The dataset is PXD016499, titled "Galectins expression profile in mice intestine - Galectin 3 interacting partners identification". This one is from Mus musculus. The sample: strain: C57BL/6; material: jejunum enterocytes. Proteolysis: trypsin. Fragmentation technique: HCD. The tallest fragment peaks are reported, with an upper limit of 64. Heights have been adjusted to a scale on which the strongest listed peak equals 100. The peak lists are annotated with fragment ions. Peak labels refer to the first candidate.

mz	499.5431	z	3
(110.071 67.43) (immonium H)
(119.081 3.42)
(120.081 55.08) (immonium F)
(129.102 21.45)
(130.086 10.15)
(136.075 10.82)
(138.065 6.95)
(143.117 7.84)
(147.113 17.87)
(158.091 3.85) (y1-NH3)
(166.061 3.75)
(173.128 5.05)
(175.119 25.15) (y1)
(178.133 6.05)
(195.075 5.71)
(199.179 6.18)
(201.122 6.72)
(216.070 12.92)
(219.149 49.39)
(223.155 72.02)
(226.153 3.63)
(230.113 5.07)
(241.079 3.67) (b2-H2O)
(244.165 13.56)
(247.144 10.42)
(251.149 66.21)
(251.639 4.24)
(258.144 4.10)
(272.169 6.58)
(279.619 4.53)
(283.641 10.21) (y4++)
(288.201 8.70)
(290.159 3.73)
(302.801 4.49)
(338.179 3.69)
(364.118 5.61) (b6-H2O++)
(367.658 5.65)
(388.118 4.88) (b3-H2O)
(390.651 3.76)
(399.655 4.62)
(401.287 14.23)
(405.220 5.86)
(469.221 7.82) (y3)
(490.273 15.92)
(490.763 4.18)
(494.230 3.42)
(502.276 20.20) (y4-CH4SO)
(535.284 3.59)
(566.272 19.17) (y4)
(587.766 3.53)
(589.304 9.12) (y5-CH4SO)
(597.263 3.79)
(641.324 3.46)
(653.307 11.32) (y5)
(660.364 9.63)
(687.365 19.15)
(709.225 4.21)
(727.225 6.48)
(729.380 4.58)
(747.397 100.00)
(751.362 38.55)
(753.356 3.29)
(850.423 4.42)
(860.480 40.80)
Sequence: EEM(+15.99)DHSVSPFM(+15.99)R, 90%
Modified residues: oxidation on M3 and oxidation on M11; Calculated mass: 1495.6072 Da; Share of listed intensity explained: 26%; Bonds covered: 4 of 11; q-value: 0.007; Organism: Mus musculus; Neutral mass: 1495.607 Da; Residues the ladder does not order: E1-V7, F10-M11
Looks chimeric with: HLSSGDLLR, 2+, precursor 499.27. Ions: b2 251.149, y2 288.201, b3 338.179, y3 401.287, b6 597.263, y6 660.364, y7 747.397, y8 860.480